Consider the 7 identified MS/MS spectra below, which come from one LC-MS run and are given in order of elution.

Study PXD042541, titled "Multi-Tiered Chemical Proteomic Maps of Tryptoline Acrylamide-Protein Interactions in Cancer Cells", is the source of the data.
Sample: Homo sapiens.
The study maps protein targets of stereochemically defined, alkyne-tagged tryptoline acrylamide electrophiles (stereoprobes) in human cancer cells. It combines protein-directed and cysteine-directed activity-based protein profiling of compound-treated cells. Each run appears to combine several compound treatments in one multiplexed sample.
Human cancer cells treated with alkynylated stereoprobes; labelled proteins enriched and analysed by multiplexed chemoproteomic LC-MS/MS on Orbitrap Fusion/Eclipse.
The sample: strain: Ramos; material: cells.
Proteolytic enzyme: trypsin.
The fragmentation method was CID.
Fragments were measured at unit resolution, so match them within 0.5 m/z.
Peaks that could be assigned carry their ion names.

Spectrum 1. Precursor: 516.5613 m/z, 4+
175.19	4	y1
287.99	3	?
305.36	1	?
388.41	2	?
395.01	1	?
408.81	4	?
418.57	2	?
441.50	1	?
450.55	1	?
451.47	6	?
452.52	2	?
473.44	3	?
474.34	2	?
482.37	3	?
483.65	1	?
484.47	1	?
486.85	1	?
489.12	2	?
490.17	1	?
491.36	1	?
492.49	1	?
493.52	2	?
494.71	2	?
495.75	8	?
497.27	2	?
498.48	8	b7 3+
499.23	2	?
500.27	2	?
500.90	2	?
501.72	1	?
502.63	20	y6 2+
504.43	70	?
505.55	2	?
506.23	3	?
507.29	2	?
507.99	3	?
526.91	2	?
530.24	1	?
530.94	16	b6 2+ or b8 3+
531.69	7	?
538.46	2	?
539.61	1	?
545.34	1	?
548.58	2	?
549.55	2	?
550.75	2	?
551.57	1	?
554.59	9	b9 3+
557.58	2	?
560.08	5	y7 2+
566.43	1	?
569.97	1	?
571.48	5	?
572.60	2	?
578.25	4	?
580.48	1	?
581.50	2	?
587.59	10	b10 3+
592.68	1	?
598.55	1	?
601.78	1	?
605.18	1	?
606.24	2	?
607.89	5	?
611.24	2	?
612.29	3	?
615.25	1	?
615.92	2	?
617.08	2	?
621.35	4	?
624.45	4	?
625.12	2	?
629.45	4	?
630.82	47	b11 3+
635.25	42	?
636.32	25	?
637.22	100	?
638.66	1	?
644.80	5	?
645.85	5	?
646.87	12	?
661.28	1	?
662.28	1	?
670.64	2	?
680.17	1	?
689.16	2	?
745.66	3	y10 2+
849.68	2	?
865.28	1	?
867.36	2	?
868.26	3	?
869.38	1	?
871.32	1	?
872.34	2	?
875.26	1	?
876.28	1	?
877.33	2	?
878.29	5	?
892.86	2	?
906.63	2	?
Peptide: [TMTpro]-LRLEEDK[TMTpro]PAVER
Reliability: 0.99
Species: Homo sapiens | Measured neutral mass: 2062.216 Da

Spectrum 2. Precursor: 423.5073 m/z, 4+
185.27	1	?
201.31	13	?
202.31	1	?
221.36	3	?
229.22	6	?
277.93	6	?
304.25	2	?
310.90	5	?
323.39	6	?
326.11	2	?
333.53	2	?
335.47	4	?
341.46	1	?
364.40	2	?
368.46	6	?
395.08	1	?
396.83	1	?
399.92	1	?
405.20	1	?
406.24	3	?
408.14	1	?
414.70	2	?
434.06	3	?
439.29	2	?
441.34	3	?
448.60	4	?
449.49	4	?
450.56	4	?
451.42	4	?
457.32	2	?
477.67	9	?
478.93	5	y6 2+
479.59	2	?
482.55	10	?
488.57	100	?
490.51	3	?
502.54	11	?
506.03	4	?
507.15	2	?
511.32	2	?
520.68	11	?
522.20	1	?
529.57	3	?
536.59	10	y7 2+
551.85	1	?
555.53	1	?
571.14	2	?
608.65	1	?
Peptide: [TMTpro]-DLSDGIHVVK[TMTpro]
Reliability: 0.90
Species: Homo sapiens | Measured neutral mass: 1690.000 Da

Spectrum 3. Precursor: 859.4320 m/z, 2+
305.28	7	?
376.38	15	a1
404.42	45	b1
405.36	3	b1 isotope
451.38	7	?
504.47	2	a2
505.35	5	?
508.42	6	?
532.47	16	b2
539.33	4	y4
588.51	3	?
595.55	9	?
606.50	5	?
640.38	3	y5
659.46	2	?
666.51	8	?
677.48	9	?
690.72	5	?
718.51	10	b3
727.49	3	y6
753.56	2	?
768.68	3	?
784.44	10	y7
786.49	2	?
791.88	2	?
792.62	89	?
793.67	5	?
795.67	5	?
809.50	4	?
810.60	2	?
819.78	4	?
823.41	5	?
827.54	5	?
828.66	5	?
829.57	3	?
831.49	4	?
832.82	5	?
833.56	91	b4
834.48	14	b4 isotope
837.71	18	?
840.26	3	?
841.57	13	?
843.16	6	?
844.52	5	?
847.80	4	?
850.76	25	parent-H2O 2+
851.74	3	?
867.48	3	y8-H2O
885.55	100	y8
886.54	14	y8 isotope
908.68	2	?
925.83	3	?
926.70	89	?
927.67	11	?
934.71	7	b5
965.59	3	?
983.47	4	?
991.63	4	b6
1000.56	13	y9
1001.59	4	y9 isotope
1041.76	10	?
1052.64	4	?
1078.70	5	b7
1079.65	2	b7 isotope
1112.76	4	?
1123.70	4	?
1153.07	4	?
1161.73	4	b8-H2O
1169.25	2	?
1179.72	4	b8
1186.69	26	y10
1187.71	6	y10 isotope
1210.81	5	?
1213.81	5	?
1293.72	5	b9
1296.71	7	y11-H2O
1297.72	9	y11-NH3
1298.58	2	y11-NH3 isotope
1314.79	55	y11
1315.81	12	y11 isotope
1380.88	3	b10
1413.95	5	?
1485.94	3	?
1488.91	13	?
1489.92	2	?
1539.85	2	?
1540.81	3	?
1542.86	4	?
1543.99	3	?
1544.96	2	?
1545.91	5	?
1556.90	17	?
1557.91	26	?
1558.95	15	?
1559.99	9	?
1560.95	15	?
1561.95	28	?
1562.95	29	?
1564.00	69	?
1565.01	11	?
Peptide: [TMTpro]-VQWDTGSTNSYR
Reliability: 0.99
Measured neutral mass: 1716.849 Da

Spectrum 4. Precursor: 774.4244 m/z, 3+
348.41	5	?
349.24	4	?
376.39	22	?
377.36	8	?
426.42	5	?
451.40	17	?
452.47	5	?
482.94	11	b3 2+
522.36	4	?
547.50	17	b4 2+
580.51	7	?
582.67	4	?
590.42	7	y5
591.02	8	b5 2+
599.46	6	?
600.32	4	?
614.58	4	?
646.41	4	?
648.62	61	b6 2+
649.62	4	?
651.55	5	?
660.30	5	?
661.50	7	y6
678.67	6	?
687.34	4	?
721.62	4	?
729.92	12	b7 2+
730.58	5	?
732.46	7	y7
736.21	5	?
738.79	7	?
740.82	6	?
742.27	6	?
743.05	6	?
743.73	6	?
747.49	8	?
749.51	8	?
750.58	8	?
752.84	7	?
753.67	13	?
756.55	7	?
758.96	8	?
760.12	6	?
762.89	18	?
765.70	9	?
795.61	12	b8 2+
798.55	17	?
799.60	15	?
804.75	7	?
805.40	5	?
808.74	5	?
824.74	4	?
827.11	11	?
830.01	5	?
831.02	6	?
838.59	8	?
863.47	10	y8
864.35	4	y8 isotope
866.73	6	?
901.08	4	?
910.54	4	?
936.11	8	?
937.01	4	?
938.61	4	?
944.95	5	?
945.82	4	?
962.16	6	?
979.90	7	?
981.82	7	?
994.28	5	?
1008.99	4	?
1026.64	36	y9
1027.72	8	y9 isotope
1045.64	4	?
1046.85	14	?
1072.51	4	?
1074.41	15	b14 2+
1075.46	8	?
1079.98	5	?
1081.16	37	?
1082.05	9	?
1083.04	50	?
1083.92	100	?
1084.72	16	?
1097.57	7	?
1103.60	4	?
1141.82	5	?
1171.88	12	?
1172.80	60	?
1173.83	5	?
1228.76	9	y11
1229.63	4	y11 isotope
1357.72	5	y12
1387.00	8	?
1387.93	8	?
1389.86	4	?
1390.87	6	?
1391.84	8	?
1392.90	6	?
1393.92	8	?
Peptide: [TMTpro]-NK[TMTpro]LESDYMAASSQLR
Reliability: 0.99
Species: Homo sapiens | Measured neutral mass: 2320.251 Da

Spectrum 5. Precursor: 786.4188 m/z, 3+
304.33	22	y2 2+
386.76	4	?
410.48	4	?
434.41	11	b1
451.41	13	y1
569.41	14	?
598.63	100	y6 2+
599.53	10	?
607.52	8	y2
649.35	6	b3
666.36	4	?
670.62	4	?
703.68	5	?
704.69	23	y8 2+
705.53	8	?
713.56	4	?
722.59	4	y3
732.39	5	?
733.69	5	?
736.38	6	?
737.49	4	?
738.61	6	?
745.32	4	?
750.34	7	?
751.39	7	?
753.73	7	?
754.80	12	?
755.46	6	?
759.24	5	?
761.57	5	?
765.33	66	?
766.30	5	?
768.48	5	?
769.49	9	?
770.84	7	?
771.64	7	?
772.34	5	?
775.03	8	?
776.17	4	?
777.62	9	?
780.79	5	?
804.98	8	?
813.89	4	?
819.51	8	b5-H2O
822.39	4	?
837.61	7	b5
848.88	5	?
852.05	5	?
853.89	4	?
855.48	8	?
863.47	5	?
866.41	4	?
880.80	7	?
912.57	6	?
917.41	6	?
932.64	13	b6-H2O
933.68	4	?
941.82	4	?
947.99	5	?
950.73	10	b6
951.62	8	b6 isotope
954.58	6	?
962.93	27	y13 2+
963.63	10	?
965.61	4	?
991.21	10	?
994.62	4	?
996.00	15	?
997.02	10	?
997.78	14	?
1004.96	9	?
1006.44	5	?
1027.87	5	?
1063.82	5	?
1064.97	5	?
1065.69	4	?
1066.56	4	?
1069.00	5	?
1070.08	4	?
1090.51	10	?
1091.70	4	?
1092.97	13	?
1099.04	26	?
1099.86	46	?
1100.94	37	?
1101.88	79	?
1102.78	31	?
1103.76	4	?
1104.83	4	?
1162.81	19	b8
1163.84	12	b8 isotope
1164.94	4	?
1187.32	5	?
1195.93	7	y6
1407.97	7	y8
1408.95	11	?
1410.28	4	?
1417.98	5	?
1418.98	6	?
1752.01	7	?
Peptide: [TMTpro]-ESQTSIPDYFYDRK[TMTpro]
Reliability: 0.99
Species: Homo sapiens | Measured neutral mass: 2356.235 Da

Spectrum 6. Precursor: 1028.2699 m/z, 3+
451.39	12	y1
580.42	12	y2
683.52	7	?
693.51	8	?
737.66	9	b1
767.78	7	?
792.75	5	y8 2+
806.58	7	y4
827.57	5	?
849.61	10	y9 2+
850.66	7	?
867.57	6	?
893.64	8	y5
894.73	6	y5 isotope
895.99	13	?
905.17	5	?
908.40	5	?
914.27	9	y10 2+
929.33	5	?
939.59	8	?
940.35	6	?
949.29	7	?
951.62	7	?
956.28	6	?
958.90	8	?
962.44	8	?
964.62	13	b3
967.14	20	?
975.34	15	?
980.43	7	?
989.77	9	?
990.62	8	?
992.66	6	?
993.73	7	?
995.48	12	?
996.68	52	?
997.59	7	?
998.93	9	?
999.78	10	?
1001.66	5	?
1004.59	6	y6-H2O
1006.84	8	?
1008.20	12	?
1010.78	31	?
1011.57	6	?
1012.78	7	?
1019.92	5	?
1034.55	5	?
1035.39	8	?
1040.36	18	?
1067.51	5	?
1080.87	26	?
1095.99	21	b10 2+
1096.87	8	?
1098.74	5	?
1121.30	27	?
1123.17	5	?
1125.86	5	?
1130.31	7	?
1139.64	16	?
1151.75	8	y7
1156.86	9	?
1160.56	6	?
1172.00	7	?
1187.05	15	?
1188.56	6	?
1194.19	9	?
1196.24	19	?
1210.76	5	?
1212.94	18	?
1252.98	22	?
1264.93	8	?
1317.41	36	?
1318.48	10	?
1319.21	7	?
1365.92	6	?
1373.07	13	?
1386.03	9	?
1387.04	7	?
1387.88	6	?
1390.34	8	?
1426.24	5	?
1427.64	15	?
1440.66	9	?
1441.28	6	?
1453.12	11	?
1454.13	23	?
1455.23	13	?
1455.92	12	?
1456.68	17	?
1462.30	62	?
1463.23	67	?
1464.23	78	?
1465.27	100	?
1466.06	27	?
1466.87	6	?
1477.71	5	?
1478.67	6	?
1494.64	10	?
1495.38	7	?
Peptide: [TMTpro]-K[TMTpro]LNYEENK[TMTpro]EESLLEK[TMTpro]
Reliability: 0.90
Species: Homo sapiens | Measured neutral mass: 3081.788 Da

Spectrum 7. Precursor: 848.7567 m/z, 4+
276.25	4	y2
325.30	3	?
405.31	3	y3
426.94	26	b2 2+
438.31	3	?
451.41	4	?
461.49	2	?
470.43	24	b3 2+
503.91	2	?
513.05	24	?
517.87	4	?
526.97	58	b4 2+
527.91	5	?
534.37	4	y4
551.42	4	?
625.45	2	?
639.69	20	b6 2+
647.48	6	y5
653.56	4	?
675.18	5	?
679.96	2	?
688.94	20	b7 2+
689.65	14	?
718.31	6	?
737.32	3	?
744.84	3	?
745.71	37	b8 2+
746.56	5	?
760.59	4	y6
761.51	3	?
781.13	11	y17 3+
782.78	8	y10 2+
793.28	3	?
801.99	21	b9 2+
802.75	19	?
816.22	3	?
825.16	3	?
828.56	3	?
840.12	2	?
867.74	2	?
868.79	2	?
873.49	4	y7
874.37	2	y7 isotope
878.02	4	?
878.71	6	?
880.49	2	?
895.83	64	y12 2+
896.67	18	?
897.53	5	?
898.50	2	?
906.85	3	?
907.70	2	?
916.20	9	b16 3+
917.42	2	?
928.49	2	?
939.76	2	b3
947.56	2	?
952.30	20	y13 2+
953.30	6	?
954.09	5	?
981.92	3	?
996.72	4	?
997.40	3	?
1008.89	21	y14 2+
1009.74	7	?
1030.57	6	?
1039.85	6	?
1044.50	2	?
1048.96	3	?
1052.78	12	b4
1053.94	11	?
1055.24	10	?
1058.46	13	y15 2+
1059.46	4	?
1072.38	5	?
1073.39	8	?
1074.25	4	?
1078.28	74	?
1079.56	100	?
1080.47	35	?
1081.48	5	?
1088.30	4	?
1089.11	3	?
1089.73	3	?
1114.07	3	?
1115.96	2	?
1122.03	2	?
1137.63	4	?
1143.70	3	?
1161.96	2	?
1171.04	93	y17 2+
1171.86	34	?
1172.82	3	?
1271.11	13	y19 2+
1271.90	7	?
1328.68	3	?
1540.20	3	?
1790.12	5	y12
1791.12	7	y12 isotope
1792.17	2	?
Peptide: [TMTpro]-K[TMTpro]DSIPQVLLPEEEK[TMTpro]LIIEETR
Reliability: 0.99
Species: Homo sapiens | Measured neutral mass: 3390.998 Da